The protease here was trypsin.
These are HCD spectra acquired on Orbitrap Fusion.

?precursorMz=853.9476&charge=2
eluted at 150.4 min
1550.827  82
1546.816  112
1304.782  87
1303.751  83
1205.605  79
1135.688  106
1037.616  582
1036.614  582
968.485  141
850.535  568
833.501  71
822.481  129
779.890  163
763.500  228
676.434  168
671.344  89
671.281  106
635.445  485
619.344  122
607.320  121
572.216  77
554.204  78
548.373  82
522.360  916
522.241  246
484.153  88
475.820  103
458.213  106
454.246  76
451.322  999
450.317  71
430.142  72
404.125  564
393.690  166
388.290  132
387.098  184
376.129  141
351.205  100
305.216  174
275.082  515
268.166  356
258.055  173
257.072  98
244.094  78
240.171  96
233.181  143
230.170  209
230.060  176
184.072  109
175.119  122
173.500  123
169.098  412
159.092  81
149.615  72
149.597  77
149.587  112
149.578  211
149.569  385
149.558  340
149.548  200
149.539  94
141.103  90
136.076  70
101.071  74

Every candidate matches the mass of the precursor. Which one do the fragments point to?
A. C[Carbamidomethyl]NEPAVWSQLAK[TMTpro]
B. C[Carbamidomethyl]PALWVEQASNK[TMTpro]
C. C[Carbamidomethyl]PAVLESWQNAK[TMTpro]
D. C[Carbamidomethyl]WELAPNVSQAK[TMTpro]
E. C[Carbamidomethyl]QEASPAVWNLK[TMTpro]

A
Matched b and y fragment ions: 11 for A, 1 for B, 2 for C, 2 for D and 1 for E.

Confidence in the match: 0.99
Interpreted peaks: Q immonium (101.071) | internal PA-CO (141.103) | W immonium (159.092) | internal PA (169.098) | internal NE (244.094) | b2-H2O (257.072) | b2-NH3 (258.055) | internal PAV (268.166) | b2 (275.082) | intact tag (305.216) | a3 (376.129) | b3-NH3 (387.098) | b3 (404.125) | y1 (451.322) | internal PAVW (454.246) | b4-NH3 (484.153) | y2 (522.360) | b5-H2O (554.204) | b5 (572.216) | y3 (635.445) | b6 (671.281) | y4 (763.500) | y5-NH3 (833.501) | y5 (850.535) | y6 (1036.614) | y6+i (1037.616) | y7 (1135.688)